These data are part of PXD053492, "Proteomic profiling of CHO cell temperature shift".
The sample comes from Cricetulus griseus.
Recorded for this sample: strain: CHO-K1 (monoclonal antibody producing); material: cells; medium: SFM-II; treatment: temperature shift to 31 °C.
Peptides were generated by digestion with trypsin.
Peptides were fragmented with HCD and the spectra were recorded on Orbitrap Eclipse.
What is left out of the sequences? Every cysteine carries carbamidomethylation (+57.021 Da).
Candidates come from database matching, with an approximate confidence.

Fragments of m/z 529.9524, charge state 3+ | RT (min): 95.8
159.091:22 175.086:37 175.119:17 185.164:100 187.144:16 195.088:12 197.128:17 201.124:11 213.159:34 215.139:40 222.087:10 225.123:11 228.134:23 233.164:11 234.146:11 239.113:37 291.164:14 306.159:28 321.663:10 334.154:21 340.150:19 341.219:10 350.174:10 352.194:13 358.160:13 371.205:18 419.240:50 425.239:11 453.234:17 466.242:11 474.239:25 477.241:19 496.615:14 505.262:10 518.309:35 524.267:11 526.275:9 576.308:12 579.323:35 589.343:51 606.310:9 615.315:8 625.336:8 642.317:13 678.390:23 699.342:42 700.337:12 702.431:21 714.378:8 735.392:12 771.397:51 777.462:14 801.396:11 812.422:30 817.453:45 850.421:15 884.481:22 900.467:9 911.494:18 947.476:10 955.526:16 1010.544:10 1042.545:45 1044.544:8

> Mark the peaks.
{"234.146": "y2 +SK", "371.205": "y3 +H", "714.378": "y6 +ETL", "771.397": "y7 +G", "884.481": "y8 +L", "955.526": "y9 +A", "1042.545": "y10 +S", "213.159": "b2 +VI", "817.453": "b7", "606.310": "y11-NH3^2", "185.164": "a2", "159.091": "imm W"}

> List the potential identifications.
{"VIFWSALGETLHSK": 0.99}

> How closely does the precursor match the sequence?
Against the calculated m/z of 529.9558, the error is -6.5 ppm.

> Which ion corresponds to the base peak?
Ion: a2. m/z: 185.164. Corresponds to the first 2 residues (VI), charge 1+, minus CO.

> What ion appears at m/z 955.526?
That's y9 at m/z 955.526, in other words the last 9 residues (ALGETLHSK), charge 1+.

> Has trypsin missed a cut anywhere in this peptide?
Zero.